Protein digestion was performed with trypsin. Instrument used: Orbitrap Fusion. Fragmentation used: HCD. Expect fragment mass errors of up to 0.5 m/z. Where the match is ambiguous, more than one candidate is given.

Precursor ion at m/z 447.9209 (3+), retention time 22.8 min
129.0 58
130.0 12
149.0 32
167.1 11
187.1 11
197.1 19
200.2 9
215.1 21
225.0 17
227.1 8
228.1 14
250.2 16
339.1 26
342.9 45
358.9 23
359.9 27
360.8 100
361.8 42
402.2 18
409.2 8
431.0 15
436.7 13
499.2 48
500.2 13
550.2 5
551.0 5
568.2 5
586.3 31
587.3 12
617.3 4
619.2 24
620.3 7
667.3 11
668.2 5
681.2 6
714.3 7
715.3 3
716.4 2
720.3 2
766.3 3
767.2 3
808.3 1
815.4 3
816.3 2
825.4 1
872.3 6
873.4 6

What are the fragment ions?
y(4) 402.2 | y(5) 499.2 | y(5)++ 250.2 | y(6) 586.3 | y(7) 714.3 | y(8) 815.4 | y(9) 872.3 | y(9)++ 436.7 | y(11)++ 550.2 | y(2)-H2O 228.1 | y(6)-H2O 568.2 | b(2)-H2O 225.0 | b(3)-H2O 339.1 | a(2) 215.1 | y(5) isotope 500.2 | y(6) isotope 587.3 | y(7) isotope 715.3

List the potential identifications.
{"ELNLGTKSPGVAR": "99%"}